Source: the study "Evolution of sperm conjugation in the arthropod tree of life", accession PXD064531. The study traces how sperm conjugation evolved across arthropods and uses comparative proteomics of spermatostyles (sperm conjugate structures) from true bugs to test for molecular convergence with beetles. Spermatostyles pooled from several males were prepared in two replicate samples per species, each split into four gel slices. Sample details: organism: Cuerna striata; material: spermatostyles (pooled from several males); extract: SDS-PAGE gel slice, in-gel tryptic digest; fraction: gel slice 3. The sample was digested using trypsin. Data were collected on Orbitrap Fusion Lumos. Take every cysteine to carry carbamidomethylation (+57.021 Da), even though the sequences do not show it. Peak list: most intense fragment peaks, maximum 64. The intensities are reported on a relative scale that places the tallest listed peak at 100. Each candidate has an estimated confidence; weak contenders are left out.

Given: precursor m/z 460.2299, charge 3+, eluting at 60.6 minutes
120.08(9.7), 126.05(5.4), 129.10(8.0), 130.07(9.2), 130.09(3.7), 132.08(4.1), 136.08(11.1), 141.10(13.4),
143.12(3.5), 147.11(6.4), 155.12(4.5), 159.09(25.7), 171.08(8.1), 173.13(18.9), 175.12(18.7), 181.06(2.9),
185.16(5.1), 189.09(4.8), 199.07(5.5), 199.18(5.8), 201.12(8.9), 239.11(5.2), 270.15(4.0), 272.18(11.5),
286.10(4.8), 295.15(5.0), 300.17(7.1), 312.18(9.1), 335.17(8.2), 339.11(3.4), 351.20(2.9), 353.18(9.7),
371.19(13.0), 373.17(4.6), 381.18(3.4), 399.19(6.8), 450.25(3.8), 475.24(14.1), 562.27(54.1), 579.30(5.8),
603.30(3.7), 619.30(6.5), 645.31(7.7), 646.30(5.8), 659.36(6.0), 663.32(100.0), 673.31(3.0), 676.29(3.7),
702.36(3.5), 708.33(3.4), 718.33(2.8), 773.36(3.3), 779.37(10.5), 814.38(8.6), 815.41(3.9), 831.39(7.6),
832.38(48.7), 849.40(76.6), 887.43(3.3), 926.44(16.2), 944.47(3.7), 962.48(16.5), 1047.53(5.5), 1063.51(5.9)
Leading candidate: ESSIIWTSYHR, confident, 99%
PTMs: none | Molecular formula: C62H91N17O19 | Precursor error: +0.1 ppm | Bond coverage: 7 of 10 | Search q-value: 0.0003
Ion assignments: 175.12 (y(1)); 312.18 (y(2)); 475.24 (y(3)); 562.27 (y(4)); 663.32 (y(5)); 849.40 (y(6)); 962.48 (y(7)); 295.15 (y(2)-NH3); 645.31 (y(5)-H2O); 646.30 (y(5)-NH3); 831.39 (y(6)-H2O); 944.47 (y(7)-H2O); 199.07 (b(2)-H2O); 286.10 (b(3)-H2O); 399.19 (b(4)-H2O); 189.09 (a(2)); 173.13 (internal SI-CO); 201.12 (internal SI); 272.18 (internal IW-CO); 300.17 (internal IW); 136.08 (immonium Y); 159.09 (immonium W)
Another precursor seems to contribute: LVTHFAEEFQR/3 at m/z 459.57, with 450.25 (y(3)); 708.33 (y(5)); 779.37 (y(6)); 926.44 (y(7))